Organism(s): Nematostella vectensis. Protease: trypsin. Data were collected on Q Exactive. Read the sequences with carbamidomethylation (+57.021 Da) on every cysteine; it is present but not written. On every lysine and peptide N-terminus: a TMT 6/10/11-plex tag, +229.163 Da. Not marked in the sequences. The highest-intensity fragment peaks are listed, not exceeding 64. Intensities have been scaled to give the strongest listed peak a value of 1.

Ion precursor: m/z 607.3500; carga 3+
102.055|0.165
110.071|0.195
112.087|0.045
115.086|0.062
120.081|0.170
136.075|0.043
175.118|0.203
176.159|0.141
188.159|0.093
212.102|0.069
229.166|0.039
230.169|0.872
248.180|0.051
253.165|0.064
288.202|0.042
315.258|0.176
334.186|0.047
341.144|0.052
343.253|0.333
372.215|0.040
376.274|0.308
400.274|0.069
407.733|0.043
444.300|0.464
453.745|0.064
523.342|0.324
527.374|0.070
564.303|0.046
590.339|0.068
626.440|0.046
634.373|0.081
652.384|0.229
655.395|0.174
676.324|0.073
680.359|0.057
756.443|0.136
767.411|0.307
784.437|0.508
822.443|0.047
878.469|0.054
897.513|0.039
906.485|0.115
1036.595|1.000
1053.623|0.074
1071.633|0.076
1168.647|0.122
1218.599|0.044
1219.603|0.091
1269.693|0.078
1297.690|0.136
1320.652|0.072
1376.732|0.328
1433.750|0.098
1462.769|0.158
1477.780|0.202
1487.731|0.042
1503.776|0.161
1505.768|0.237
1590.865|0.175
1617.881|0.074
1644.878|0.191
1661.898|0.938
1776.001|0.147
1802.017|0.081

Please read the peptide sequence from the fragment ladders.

The precursor at m/z 607.3500, charge 3+, has a neutral mass of 1819.028 Da.

y ladder, read from the C-terminal end, beginning with water plus a proton (19.018):
y1 376.274: +357.256 = K(+229.16)
y2 523.342: +147.068 = F
y3 652.384: +129.042 = E
y4 767.411: +115.027 = D
y6 1036.595: +269.184 = possibly L/I + R (order not shown)
y 1376.732: +340.137 = an unresolved gap
y 1477.780: +101.048 = T
Intact peptide (MH+) less the final y ion: 342.26 = L/I with the terminal +229.16

The b ions, taken from the N-terminus, build up from a proton (1.007):
b1 343.253: +342.246 = L/I with the terminal +229.16
b2 444.300: +101.047 = T
b4 655.395: +211.095 = possibly N + P (order not shown)
b5 784.437: +129.042 = E
b6 897.513: +113.076 = L/I
b7 1053.623: +156.110 = R
b8 1168.647: +115.024 = D
b9 1297.690: +129.043 = E
From the final b ion to the whole peptide (MH+ minus water): 504.33 = possibly F + K(+229.16) (order not shown)

Partial sequence: LT(211.095 Da)ELRDEFK. L = Leu or Ile.

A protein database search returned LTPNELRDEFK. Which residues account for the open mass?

211.095 Da is PN, whose residues add up to 211.096.
Calculated mass 1819.025 Da; observed 1819.028 Da.

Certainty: secure
Assigned peaks:
376.274  y1
523.342  y2
652.384  y3
767.411  y4
1036.595  y6
1376.732  y9
1477.780  y10
343.253  b1
444.300  b2
655.395  b4
784.437  b5
897.513  b6
1053.623  b7
1168.647  b8
1297.690  b9
634.373  y3-18
906.485  y5-17
453.745  y5-17^2
680.359  y9-17^2
315.258  a1
756.443  a5
1269.693  a9
212.102  int PN
341.144  int PNE
102.055  immonium E
112.087  immonium R-17
120.081  immonium F
230.169  intact tag